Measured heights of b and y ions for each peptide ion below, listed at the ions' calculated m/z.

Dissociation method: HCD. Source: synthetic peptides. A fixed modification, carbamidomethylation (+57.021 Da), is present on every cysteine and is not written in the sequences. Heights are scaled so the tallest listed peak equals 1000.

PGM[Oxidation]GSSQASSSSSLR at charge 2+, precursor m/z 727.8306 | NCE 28
155.081|205 b2
175.119|304 y1
302.117|566 b3
359.138|130 b4
446.170|292 b5
462.267|159 y4
549.299|316 y5
636.331|366 y6
650.794|515 y13++
661.261|199 b7
679.304|504 y14++
723.363|1000 y7
732.298|275 b8
794.400|854 y8
922.459|365 y9
1009.491|630 y10
1096.523|292 y11
1153.544|655 y12
1357.601|216 y14

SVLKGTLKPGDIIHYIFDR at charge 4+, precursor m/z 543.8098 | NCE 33
175.119|177 y1
187.108|251 b2
290.146|37 y2
300.192|58 b3
425.714|230 y6++
437.214|226 y3
449.235|551 y11+++
462.797|38 b9++
482.256|60 y7++
487.293|89 b14+++
538.798|81 y8++
548.822|45 b11++
550.298|353 y4
582.318|199 y15+++
586.356|80 b6
596.311|90 y9++
605.364|62 b12++
624.822|234 y10++
625.016|231 y16+++
661.906|80 b13++
662.711|319 y17+++
673.349|1000 y11++
699.440|133 b7
713.362|466 y5
730.435|98 b14++
737.396|41 y12++
827.535|77 b8
850.421|294 y6
872.973|100 y15++
963.505|84 y7
1076.589|32 y8

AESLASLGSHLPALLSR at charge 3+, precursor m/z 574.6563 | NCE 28
175.119|14 y1
201.087|322 b2
262.151|18 y2
288.119|111 b3
328.708|39 y6++
375.235|22 y3
385.250|7 y7++
401.203|19 b4
453.780|26 y8++
472.240|11 b5
477.238|4 b10++
488.319|12 y4
497.296|19 y9++
525.806|113 y10++
559.272|3 b6
559.356|15 y5
582.348|89 y11++
625.864|338 y12++
656.409|332 y6
661.383|578 y13++
717.925|193 y14++
761.441|1000 y15++
769.493|69 y7
825.962|38 y16++
906.552|40 y8
953.469|4 b10
993.584|22 y9
1050.605|62 y10
1066.553|6 b11
1163.690|8 y11
1250.722|8 y12
1321.759|3 y13

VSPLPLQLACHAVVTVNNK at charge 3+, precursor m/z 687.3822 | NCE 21
187.108|185 b2
284.160|36 b3
397.245|86 b4
474.267|12 y4
571.293|18 y10++
575.315|23 y5
606.811|13 y11++
663.353|16 y12++
674.383|51 y6
693.882|10 b13++
727.383|20 y13++
773.452|14 y7
783.925|15 y14++
832.451|1000 y15++
844.489|9 y8
888.993|47 y16++
937.519|505 y17++
981.035|41 y18++
981.548|50 y9
1079.592|12 b10

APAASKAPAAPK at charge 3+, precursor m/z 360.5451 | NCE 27
147.113|81 y1
169.097|375 b2
240.134|250 b3
242.150|1000 y5++
244.166|613 y2
263.653|268 b6++
277.668|90 y6++
299.171|30 b7++
311.171|75 b4
315.203|125 y3
341.716|55 y7++
347.698|31 b8++
383.216|73 b9++
385.232|157 y8++
386.240|144 y4
398.203|21 b5
418.735|7 b10++
420.751|241 y9++
456.269|506 y10++
467.261|12 b11++
483.293|460 y5
504.795|202 y11++
526.298|121 b6
554.330|162 y6
597.336|53 b7
682.425|34 y7
694.388|12 b8
765.425|47 b9
769.457|64 y8
836.462|3 b10
840.494|35 y9
911.531|16 y10

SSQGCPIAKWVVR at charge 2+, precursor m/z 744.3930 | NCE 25
175.119|167 y1
360.151|72 b4
484.806|53 y8++
520.182|155 b5
559.335|198 y4
564.821|229 y9++
593.332|211 y10++
657.361|350 y11++
700.877|91 y12++
758.467|200 y6
968.604|1000 y8
1128.635|76 y9
1185.656|219 y10
1313.667|66 b12

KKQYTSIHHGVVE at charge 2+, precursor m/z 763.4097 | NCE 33
247.129|137 y2
257.197|236 b2
540.278|417 y5
562.304|249 b9++
590.815|545 b10++
640.349|1000 b11++
677.337|413 y6
689.883|496 b12++
877.453|158 y8
978.500|213 y9
986.542|312 b8
1141.564|265 y10
1269.622|195 y11

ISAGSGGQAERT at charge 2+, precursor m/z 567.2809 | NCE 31
201.123|252 b2
276.167|85 y2
403.194|49 y8++
405.209|59 y3
431.704|51 y9++
467.223|62 y10++
476.246|243 y4
510.739|87 y11++
604.305|82 y5
661.326|202 y6
718.348|569 y7
805.380|405 y8
862.401|905 y9
933.438|975 y10
1020.470|1000 y11

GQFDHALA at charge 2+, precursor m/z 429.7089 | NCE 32
186.087|1000 b2
203.139|118 y2
411.235|275 y4
448.183|67 b4
526.262|195 y5
656.279|364 b6
673.330|323 y6
769.363|54 b7

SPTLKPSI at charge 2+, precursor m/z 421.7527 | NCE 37
132.102|115 y1
185.092|447 b2
219.134|162 y2
264.163|16 b5++
286.140|61 b3
312.689|26 b6++
316.187|1000 y3
356.205|10 b7++
378.237|134 y7++
399.224|16 b4
444.282|305 y4
527.319|39 b5
557.366|95 y5
624.372|24 b6
658.413|164 y6

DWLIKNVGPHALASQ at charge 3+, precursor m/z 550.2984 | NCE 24
147.076|551 y1
234.108|254 y2
302.114|248 b2
305.146|15 y3
415.198|234 b3
463.758|7 b8++
528.282|91 b4
561.307|18 y11++
580.814|96 b10++
616.333|256 b11++
617.849|33 y12++
656.377|15 b5
672.875|358 b12++
674.391|92 y13++
708.393|1000 b13++
723.378|14 y7
751.909|804 b14++
770.420|18 b6
780.400|12 y8
869.488|21 b7
926.509|11 b8

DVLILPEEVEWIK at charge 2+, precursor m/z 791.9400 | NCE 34
147.113|31 y1
215.103|558 b2
260.197|27 y2
328.187|1000 b3
441.271|282 b4
446.276|94 y3
515.266|123 y8++
554.355|17 b5
571.808|24 y9++
575.319|68 y4
674.387|35 y5
803.430|32 y6
932.472|21 y7
1029.525|441 y8
1142.609|185 y9
1255.693|57 y10
1368.777|12 y11

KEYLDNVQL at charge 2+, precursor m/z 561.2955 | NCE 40
132.102|749 y1
258.145|306 b2
260.160|205 y2
421.208|538 b3
431.719|15 b7++
534.292|544 b4
649.319|875 b5
763.362|1000 b6
862.430|249 b7

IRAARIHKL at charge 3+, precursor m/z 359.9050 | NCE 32
132.102|283 y1
255.674|22 y4++
260.197|105 y2
270.192|108 b2
284.688|752 b5++
341.230|169 b3
397.256|51 y3
404.761|26 y7++
409.759|838 b7++
412.267|77 b4
473.806|512 b8++
482.812|1000 y8++
510.340|34 y4
568.368|59 b5
666.441|15 y5
681.452|167 b6
818.511|26 b7